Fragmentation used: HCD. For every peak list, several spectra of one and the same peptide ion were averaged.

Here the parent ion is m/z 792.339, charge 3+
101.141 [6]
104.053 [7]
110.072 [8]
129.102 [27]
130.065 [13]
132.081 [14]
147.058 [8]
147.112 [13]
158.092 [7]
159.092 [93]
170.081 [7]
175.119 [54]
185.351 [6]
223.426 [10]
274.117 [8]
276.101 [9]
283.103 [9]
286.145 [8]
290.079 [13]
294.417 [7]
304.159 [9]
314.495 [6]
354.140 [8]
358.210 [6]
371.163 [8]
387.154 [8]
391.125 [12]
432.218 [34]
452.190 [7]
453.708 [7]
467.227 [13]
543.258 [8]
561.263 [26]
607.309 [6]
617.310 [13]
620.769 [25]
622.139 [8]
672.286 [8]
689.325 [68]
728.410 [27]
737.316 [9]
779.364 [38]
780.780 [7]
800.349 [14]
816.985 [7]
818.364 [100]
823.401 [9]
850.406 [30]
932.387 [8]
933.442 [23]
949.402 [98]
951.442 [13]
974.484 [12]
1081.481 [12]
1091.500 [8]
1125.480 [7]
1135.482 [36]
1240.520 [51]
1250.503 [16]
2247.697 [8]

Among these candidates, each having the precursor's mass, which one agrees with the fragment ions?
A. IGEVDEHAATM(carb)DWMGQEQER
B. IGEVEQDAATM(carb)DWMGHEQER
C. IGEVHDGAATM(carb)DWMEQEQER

Best fit: C
b and y ion matches: 5 for A, 4 for B and 15 for C.

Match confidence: high
What each peak is: 175.119 y1; 304.159 y2; 432.218 y3; 561.263 y4; 689.325 y5; 818.364 y6; 949.402 y7; 1135.482 y8; 1250.503 y9; 779.364 b8; 850.406 b9; 951.442 b10; 1125.480 b11; 1240.520 b12; 620.769 b12^2; 158.092 y1-17; 286.145 y2-18; 543.258 y4-18; 672.286 y5-17; 800.349 y6-18; 932.387 y7-17; 933.442 b10-18; 467.227 b10-18^2; 276.101 int TM(carb); 290.079 int M(carb)D; 387.154 int EQE; 391.125 int TM(carb)D; 104.053 M immonium; 110.072 H immonium; 159.092 W immonium